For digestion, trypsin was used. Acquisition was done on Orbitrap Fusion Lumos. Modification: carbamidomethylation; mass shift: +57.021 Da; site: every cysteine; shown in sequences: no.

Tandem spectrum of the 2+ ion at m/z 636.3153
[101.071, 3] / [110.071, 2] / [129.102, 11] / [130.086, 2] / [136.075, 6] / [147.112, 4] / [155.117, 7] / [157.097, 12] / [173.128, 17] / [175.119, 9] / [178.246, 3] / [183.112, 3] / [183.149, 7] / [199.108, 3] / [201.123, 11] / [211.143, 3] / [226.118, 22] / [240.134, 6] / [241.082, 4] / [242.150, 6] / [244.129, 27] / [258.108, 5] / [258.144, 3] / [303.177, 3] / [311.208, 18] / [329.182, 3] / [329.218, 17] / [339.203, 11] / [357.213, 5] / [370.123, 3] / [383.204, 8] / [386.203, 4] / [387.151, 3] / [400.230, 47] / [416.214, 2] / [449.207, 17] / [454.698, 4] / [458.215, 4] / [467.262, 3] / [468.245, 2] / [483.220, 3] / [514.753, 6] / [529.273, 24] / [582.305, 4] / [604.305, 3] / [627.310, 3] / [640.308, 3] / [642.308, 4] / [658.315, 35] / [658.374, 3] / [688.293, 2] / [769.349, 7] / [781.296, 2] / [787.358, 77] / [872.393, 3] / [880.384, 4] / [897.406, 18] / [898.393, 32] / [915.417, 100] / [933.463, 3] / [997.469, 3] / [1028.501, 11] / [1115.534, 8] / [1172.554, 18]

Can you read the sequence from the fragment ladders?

Precursor at m/z 636.3153 and 2+, hence neutral mass 1270.616 Da.

y ions: C-terminus first, starting mass water plus a proton (19.018):
y1 175.119: +156.101 = R
y2 303.177: +128.058 = Q
y3 400.230: +97.053 = P
y4 529.273: +129.043 = E
y5 658.315: +129.042 = E
y6 787.358: +129.043 = E
y7 915.417: +128.059 = Q
y8 1028.501: +113.084 = L/I
y9 1115.534: +87.033 = S
y10 1172.554: +57.020 = G
Difference between MH+ and the last y ion: 99.07 = V

Series: b; read from: N-terminus; start: a proton (1.007):
b? 157.097: +156.090 = possibly R, or G + V (order not shown)
b? 244.129: +87.032 = S
b? 357.213: +113.084 = L/I
b? 872.393: +515.180 = a stretch of undetermined residues
Gap from the last b ion to MH+ - H2O: 381.22 = a stretch of undetermined residues

VGSIQEEEPQR is the matched peptide, and its calculated mass is 1270.615 Da. These steps cannot tell L from I.

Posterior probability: 0.99
Ions assigned:
101.071: immonium Q
129.102: a2
157.097: b2
173.128: SI-CO internal
175.119: y1
183.112: SI-H2O internal
201.123: SI internal
226.118: b3-H2O
240.134: GSI-H2O internal
242.150: IQ internal
244.129: b3
258.108: QE internal
258.144: GSI internal
303.177: y2
329.182: SIQ internal
329.218: a4
339.203: b4-H2O
357.213: b4
383.204: y3-NH3
386.203: GSIQ internal
387.151: QEE internal
400.230: y3
449.207: y7-H2O^2
458.215: y7^2
467.262: b5-H2O
468.245: b5-NH3
514.753: y8^2
529.273: y4
627.310: prec-H2O^2
640.308: y5-H2O
658.315: y5
769.349: y6-H2O
787.358: y6
872.393: b8
897.406: y7-H2O
898.393: y7-NH3
915.417: y7
1028.501: y8
1115.534: y9
1172.554: y10